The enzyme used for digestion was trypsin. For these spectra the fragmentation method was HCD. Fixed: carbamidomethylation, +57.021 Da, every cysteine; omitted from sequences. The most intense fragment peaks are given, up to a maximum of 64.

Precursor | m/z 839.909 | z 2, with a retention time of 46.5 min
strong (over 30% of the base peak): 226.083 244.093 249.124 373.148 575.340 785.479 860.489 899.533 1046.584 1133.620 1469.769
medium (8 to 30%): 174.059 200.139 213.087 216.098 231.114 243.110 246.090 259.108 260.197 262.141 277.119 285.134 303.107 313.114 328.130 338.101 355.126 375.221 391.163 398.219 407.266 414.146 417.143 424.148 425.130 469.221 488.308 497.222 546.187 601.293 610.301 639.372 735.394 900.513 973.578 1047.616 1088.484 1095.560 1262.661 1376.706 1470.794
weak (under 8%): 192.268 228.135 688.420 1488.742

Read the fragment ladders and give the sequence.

Precursor: m/z 839.909; charge: 2+; neutral mass: 1677.803 Da.

y series, read from the C-terminus, starting from water plus a proton (19.018):
y2 262.141: +243.123 = tentatively D + K, or R + S, order unknown
y3 375.221: +113.080 = L/I
y4 488.308: +113.087 = L/I
y5 575.340: +87.032 = S
y6 688.420: +113.080 = L/I
y7 785.479: +97.059 = P
y9 1046.584: +261.105 = tentatively F + N, order unknown
y10 1133.620: +87.036 = S
y11 1262.661: +129.041 = E
y12 1376.706: +114.045 = N
Last y ion to MH+: 302.10 = a gap, left open

The b series is read from the N-terminus and starts from a proton (1.007):
b1 174.059: +173.052 = M with the terminal +42.01
b3 417.143: +243.084 = tentatively D + Q, or E + N, or G + W, order unknown
b4 546.187: +129.044 = E

From b 174.059, y 1376.706 and the neutral mass: 129.05 = E

Putting the steps together: (ac)-MENES[261.105]PLSLL[243.123]. This is not a full sequence. Any L could be I.

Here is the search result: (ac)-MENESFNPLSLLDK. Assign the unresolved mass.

The gap of 261.105 is FN, calculated 261.111.
The gap of 243.123 is DK, calculated 243.122.
Calculated mass 1677.792 Da; observed 1677.803 Da.

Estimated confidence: firm
Peaks accounted for: 262.141 y2 | 375.221 y3 | 488.308 y4 | 575.340 y5 | 688.420 y6 | 785.479 y7 | 1046.584 y9 | 1133.620 y10 | 1262.661 y11 | 1376.706 y12 | 174.059 b1 | 417.143 b3 | 546.187 b4 | 639.372 PLSLLD internal
Probable second peptide in the scan: EFNLQNMGLPDFHIPENLFLK/3 at m/z 839.43, with 260.197 y2 | 277.119 b2 | 391.163 b3 | 407.266 y3 | 860.489 y7 | 973.578 y8